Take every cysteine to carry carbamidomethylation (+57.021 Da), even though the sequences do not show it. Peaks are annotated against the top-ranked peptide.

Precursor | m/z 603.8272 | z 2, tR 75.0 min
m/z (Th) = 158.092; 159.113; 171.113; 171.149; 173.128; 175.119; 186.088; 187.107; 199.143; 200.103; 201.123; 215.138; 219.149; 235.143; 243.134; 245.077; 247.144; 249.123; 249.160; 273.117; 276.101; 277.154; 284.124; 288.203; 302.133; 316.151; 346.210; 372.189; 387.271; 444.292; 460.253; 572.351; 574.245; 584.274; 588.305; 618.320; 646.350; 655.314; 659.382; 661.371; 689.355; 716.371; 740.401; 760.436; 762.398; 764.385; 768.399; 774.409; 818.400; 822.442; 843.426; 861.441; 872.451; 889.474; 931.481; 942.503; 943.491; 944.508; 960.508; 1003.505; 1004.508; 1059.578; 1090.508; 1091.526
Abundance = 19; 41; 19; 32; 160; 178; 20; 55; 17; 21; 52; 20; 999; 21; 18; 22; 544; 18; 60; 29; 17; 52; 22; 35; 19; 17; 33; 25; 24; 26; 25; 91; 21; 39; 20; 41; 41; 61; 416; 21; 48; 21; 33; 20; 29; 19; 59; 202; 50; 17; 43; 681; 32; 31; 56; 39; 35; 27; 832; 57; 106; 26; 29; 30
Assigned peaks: y1-NH3+ (158.092), int. VS-CO (159.113), int. VV-CO (171.149), y1+ (175.119), int. GQ (186.088), int. VS (187.107), int. VV (199.143), a2+ (219.149), b2+ (247.144), int. SGQ (273.117), int. VSD-H2O (284.124), y2+ (288.203), int. VSD (302.133), b3+ (346.210), int. SGQV (372.189), y3+ (387.271), y5+ (572.351), y6+ (659.382), y7+ (774.409), y8-H2O+ (843.426), y8+ (861.441), y9-H2O+ (942.503), y9-NH3+ (943.491), y9+ (960.508), y10+ (1059.578)
Best hit: FVVSDSGQVLR
Assignment confidence: 99%
Modifications: none | Precursor error: -0.5 ppm | Explained intensity: 75% | Backbone bonds with an ion: 9 of 10 | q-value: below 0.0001 | Measured neutral mass: 1205.640 Da | Order not shown by the fragments: G7-Q8

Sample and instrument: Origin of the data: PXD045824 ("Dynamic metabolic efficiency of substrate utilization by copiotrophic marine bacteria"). Organisms in this study: Alteromonas macleodii and Ruegeria pomeroyi DSS-3. Recorded for this sample: strain: DSS-3; material: cells; medium: acetate. The protease used was trypsin. Instrument of acquisition: Orbitrap Fusion.